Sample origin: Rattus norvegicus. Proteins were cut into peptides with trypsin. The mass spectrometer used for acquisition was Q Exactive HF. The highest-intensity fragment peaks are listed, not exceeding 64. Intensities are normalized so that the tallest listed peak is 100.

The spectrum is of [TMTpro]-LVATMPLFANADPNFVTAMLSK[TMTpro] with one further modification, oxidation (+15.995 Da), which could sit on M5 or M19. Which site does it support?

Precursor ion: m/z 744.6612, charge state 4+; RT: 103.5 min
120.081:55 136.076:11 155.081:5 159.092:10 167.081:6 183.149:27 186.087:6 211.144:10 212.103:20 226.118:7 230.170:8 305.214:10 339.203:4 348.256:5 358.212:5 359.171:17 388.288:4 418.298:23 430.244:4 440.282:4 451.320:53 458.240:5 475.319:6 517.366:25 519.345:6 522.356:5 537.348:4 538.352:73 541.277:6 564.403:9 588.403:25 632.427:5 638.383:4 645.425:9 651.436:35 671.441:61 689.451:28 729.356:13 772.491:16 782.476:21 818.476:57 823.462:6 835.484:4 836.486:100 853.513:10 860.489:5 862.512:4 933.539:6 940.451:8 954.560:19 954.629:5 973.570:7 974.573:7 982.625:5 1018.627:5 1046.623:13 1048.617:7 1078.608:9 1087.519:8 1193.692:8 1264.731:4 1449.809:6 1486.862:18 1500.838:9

y4 at 782.476, b5 at 836.486 and y6 at 954.560 will fit M5 but will not fit M19. The modified residue is M5: [TMTpro]-LVATM[Oxidation]PLFANADPNFVTAMLSK[TMTpro].

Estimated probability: 99%
Annotated peaks:
mz,ion
836.486,b5
538.352,y2
671.441,b4-H2O
818.476,b5-H2O
120.081,immonium F
451.320,y1
651.436,y3
689.451,b4
183.149,internal PL-CO
517.366,b2
588.403,b3
418.298,b1
782.476,y4
212.103,internal PN
954.560,y6
359.171,internal PNF
772.491,b5-CH4SO
1046.623,b7
853.513,y5
211.144,internal PL
305.214,cleaved tag
1500.838,b12-CH4SO
1193.692,b8
933.539,b6
186.087,internal AN
1449.809,b11
458.240,internal PNFV
1018.627,a7
982.625,b7-CH4SO
358.212,internal PLF
1264.731,b9